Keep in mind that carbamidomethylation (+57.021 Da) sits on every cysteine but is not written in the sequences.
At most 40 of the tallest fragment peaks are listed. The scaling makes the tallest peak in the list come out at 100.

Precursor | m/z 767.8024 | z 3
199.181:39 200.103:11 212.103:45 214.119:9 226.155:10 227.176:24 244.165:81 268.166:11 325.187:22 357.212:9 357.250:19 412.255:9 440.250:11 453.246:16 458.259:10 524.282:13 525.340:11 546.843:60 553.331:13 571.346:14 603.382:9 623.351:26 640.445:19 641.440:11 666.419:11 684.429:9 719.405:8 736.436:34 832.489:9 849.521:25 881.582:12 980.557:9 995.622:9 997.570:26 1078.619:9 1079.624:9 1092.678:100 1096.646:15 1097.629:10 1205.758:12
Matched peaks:
m/z 199.181: a2+
m/z 200.103: internal AQ
m/z 212.103: internal PN
m/z 214.119: internal GGV
m/z 226.155: y2-H2O+
m/z 227.176: b2+
m/z 244.165: y2+
m/z 325.187: internal LPN
m/z 357.212: internal LSGV
m/z 357.250: y3+
m/z 412.255: internal IQAV
m/z 453.246: internal PNIQ
m/z 524.282: internal PNIQA
m/z 546.843: y10++
m/z 553.331: b6-H2O+
m/z 571.346: b6+
m/z 603.382: y11++
m/z 623.351: internal PNIQAV
m/z 640.445: y6+
m/z 666.419: b7-H2O+
m/z 684.429: b7+
m/z 881.582: y8+
m/z 995.622: y9+
m/z 997.570: b11+
m/z 1078.619: b12-H2O+
m/z 1079.624: b12-H2O+ iso1
m/z 1092.678: y10+
m/z 1096.646: b12+
m/z 1205.758: y11+
Call: LLSGVTIAQGGVLPNIQAVLLPK, probability 0.99
Elemental formula: C106H185N27O29; Calculated mass: 2300.3832 Da; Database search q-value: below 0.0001; Neutral mass: 2300.385 Da; Order taken from the database: S3-T6, A8-G11, I16-Q17, A18-L20, P22-K23

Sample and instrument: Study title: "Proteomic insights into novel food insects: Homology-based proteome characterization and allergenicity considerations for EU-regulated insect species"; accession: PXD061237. Experimental condition: material: dried whole insect powder. The digest was prepared with trypsin. Analysis was carried out on Q Exactive HF.